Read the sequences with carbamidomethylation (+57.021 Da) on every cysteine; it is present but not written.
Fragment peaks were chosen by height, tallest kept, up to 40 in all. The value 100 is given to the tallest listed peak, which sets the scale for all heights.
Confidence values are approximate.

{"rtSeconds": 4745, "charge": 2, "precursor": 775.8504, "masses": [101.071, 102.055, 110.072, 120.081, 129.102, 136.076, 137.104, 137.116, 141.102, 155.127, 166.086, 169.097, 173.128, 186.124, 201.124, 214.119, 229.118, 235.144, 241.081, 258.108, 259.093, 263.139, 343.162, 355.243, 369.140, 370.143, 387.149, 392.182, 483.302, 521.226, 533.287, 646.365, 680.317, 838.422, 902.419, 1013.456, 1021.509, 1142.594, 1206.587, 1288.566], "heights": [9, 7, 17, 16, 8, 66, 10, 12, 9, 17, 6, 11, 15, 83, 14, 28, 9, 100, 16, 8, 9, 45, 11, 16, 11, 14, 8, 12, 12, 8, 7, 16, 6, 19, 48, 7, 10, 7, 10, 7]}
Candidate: YVEEQPGHLQM(ox)GF (0.99)
Molecular formula: C69H99N17O22S
Calculated monoisotopic mass: 1549.6871 Da
Error: -0.6 ppm
Matched intensity: 63%
Backbone bonds with an ion: 6 of 12
Source protein: MICOS complex subunit MIC27 (APOOL, Q6UXV4)
What each peak is:
m/z 101.07: imm. Q
m/z 102.06: imm. E
m/z 110.07: imm. H
m/z 120.08: imm. F
m/z 136.08: imm. Y
m/z 166.09: y_1+
m/z 201.12: internal VE-CO
m/z 229.12: internal VE
m/z 235.14: a_2+
m/z 241.08: internal EE-H2O
m/z 258.11: internal EQ
m/z 259.09: internal EE
m/z 263.14: b_2+
m/z 369.14: internal EEQ-H2O
m/z 370.14: y_3+
m/z 387.15: internal EEQ
m/z 392.18: b_3+
m/z 521.23: b_4+
m/z 533.29: internal PGHLQ
m/z 680.32: internal PGHLQM(ox)
m/z 838.42: y_8-CH4SO+
m/z 902.42: y_8+
m/z 1013.46: y_9-NH3+
m/z 1288.57: y_11+

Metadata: Sample organism: Homo sapiens. Conditions of this sample: material: formalin-fixed paraffin-embedded tumor tissue; clinical group: diffuse large B-cell lymphoma; mixed: patient tumor and super-SILAC cell line standard; extract: tryptic peptides, strong anion exchange fractionation. Fragmented by HCD.